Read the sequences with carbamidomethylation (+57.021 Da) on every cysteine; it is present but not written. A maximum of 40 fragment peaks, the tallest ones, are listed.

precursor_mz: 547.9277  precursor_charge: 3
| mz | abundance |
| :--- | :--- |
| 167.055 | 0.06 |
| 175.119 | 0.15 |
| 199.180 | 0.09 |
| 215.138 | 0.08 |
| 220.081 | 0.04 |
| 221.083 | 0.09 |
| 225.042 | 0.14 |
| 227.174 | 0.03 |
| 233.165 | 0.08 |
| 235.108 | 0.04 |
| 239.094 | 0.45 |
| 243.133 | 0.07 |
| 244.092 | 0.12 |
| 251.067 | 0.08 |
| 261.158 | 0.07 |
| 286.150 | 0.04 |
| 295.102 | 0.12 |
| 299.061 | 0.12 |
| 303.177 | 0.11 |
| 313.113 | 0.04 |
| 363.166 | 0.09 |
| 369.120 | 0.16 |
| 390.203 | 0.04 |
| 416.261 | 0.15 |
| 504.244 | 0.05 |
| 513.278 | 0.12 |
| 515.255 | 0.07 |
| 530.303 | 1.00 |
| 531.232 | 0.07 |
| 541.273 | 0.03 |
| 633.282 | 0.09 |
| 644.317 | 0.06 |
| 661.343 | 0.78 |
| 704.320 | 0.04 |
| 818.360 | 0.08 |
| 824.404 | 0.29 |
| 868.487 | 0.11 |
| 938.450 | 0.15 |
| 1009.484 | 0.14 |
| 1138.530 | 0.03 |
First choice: AGDFLEANYMNLQR
Conf.: 99%
Competing matches: none
Modifications: none
Precursor error: -0.3 ppm
Backbone bonds with an ion: 10 of 13
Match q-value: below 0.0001
Source protein: Complement C3 (C3, P01024)
Protein's organism: Homo sapiens
Measured neutral mass: 1640.761 Da
Residues the ladder does not order: A1-D3, F4-L5
Fragment annotation:
- y1, 175.119
- y2, 303.177
- y3, 416.261
- y4, 530.303
- y5, 661.343
- y6, 824.404
- y7, 938.450
- y8, 1009.484
- y9, 1138.530
- b3, 244.092
- b5, 504.244
- b6, 633.282
- b7, 704.320
- b8, 818.360
- y2-NH3, 286.150
- y4-NH3, 513.278
- y5-NH3, 644.317
- internal-LE-CO, 215.138
- internal-FL-CO, 233.165
- internal-LE, 243.133
- internal-FL, 261.158
- internal-FLE, 390.203

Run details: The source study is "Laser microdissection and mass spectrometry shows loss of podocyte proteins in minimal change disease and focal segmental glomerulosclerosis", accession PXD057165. Source species: Homo sapiens. Experimental condition: material: kidney glomeruli (laser-microdissected, FFPE biopsy); clinical group: membranous nephropathy. Enzymatic digestion was performed using trypsin. Acquired on Q Exactive.